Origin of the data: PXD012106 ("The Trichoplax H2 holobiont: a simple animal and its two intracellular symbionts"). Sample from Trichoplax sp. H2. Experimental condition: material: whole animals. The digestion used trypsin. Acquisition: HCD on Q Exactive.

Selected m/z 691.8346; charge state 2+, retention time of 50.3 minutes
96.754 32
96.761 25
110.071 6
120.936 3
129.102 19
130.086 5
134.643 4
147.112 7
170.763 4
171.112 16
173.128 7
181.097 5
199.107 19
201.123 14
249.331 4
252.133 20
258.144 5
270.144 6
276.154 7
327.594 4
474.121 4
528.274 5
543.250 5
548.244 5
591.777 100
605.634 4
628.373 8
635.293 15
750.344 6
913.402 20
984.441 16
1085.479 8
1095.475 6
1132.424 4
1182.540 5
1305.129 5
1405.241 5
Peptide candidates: {"LSPTAYGC[+57.0215]KEEK": "very high, 99%"}
Modified residues: carbamidomethylation on C8
Elemental formula: C59H95N15O21S
Share of listed intensity explained: 71%
Protein: 6-phosphofructo-2-kinase domain-containing protein (TRIADDRAFT_37504, B3RUK6)
Location: 423-434
Measured neutral mass: 1381.655 Da
Order not fixed by the main ion series: G7-E10
Assignments:
* 129.102 = y1-H2O
* 130.086 = y1-NH3
* 147.112 = y1
* 171.112 = int PT-CO
* 173.128 = a2
* 181.097 = int PT-H2O
* 199.107 = int PT
* 201.123 = b2
* 252.133 = int PTA-H2O
* 258.144 = y2-H2O
* 270.144 = int PTA
* 276.154 = y2
* 543.250 = y9^2
* 591.777 = y10^2
* 635.293 = y11^2
* 750.344 = y6
* 913.402 = y7
* 984.441 = y8
* 1085.479 = y9
* 1182.540 = y10